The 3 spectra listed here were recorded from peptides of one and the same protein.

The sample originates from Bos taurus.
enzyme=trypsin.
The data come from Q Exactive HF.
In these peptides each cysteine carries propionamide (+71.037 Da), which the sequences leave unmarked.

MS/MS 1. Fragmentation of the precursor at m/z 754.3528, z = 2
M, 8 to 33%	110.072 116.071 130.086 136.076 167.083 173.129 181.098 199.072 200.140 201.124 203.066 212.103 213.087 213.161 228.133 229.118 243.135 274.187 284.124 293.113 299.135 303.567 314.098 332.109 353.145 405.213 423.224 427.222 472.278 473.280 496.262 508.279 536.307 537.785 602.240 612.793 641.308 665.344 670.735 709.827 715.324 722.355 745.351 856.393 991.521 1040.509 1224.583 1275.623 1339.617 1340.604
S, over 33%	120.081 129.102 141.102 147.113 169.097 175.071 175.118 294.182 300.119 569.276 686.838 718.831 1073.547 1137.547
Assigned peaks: y1 at 147.11, y2 at 294.18, y3 at 423.22, y4 at 536.31, y5 at 665.34, y8 at 1040.51, y9 at 1137.55, y9++ at 569.28, y10 at 1224.58, y10++ at 612.79, y11 at 1339.62, y12++ at 718.83, b2 at 169.10, b3 at 284.12, y1-H2O at 129.10, y1-NH3 at 130.09, y3-H2O at 405.21, y9-CH4SO at 1073.55, y12-CH4SO++ at 686.84, y12-H2O++ at 709.83, b4-H2O at 353.15, a2 at 141.10, precursor-CH4SO++ at 722.36, precursor-H2O++ at 745.35, int. N[+0.9840]S-CO at 175.07, int. N[+0.9840]S at 203.07, int. PN[+0.9840] at 213.09, int. LE at 243.14, int. PN[+0.9840]S at 300.12, Imm-F at 120.08
Best hit: APN[+0.9840]SPDM[+15.9949]LEIEFK, 99%

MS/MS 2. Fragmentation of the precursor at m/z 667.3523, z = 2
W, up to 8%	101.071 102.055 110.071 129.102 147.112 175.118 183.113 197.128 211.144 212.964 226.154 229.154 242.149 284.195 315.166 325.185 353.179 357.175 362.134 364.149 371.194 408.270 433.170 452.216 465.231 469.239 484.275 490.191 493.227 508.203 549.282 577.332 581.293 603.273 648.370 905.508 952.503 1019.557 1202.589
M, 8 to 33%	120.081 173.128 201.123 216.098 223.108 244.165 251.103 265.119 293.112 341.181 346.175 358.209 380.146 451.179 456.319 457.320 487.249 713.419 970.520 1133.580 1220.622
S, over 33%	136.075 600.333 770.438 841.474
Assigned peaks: y1 at 147.11, y2 at 244.17, y3 at 358.21, y4 at 487.25, y5 at 600.33, y6 at 713.42, y7 at 770.44, y8 at 841.47, y9 at 970.52, y10 at 1133.58, y11 at 1220.62, b2 at 201.12, b4 at 493.23, y1-H2O at 129.10, y2-H2O at 226.15, y3-NH3 at 341.18, y4-H2O at 469.24, y9-H2O at 952.50, b2-H2O at 183.11, b3-H2O at 346.18, b6-H2O at 603.27, a2 at 173.13, a4 at 465.23, int. SY-CO at 223.11, int. AGI at 242.15, int. SY at 251.10, int. YE-CO at 265.12, int. GIL at 284.20, int. YE at 293.11, int. LEN at 357.18, int. SYE-H2O at 362.13, int. YEA at 364.15, int. EAGI at 371.19, int. SYE at 380.15, int. SYEA at 451.18, Imm-E at 102.06, Imm-Y at 136.08
Best hit: ISYEAGILENPK, 99%

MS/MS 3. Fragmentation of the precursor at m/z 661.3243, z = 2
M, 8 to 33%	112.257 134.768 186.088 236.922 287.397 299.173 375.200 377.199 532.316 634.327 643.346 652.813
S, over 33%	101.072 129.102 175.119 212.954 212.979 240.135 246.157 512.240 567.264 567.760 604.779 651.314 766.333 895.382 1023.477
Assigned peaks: y1 at 175.12, y2 at 246.16, y3 at 375.20, y5 at 651.31, y6 at 766.33, y7 at 895.38, y8 at 1023.48, y8++ at 512.24, y10++ at 604.78, b3 at 299.17, y9-H2O++ at 567.26, y9-NH3++ at 567.76, precursor-NH3++ at 652.81, int. GQ at 186.09, Imm-Q at 101.07
Best hit: IGQKEDFEEAR, 99%

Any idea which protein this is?
Argininosuccinate synthase (ASS1, P14568).

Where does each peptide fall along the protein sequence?
IGQKEDFEEAR (38-48), ISYEAGILENPK (188-199), APNSPDMLEIEFK (216-228).

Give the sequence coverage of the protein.
Covered residues: 36/412 (9%).